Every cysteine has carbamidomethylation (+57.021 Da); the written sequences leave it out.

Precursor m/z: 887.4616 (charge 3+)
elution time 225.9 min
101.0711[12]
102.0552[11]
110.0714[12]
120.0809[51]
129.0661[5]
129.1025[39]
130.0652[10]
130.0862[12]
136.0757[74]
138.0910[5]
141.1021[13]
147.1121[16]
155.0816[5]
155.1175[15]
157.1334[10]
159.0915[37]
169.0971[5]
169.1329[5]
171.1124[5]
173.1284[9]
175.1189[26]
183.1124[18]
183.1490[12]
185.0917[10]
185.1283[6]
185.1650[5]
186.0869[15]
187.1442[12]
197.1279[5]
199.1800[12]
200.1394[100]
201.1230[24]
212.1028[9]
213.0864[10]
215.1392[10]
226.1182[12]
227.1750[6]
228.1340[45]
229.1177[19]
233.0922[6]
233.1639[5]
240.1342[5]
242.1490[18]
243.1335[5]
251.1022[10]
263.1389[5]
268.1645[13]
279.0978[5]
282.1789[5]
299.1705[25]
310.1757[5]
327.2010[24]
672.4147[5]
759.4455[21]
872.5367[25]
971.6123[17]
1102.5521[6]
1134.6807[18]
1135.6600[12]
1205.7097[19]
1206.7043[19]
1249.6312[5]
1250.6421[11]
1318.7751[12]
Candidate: NLVEADYSYWTLAYVISLQGARK
Posterior probability: 90%
PTMs: none
Formula: C123H186N30O36
Mass error: -0.6 ppm
Protein: Procollagen galactosyltransferase 1 (COLGALT1, Q8NBJ5)
Protein positions: 486-508
Species: Homo sapiens
Measured neutral mass: 2659.363 Da
Stretches of unproven order: N1-L2, E4-T11, L18-R22
Ion assignments:
147.1121: y1+
672.4147: y6+
759.4455: y7+
872.5367: y8+
971.6123: y9+
1134.6807: y10+
1205.7097: y11+
1318.7751: y12+
228.1340: b2+
327.2010: b3+
129.1025: y1-H2O+
130.0862: y1-NH3+
310.1757: b3-NH3+
200.1394: a2+
129.0661: internal-GA
157.1334: internal-LA-CO
173.1284: internal-IS-CO
183.1124: internal-IS-H2O
185.1283: internal-LA
186.0869: internal-QG
187.1442: internal-TL-CO
197.1279: internal-TL-H2O
201.1230: internal-IS
215.1392: internal-TL
229.1177: internal-VE
233.0922: internal-YS-H2O
242.1490: internal-LQ
251.1022: internal-YS
263.1389: internal-YV
279.0978: internal-DY
299.1705: internal-LQG
101.0711: imm(Q)
102.0552: imm(E)
136.0757: imm(Y)
159.0915: imm(W)
1206.7043: y11+ 13C

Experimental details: The sample derives from Homo sapiens. Sample conditions: strain: primary human umbilical vein endothelial cells (HUVEC); material: cells; extract: nuclear protein fraction; treatment: untreated control; method: Q Exactive, data-dependent label-free. The proteins were cleaved with trypsin. For these spectra the fragmentation method was HCD.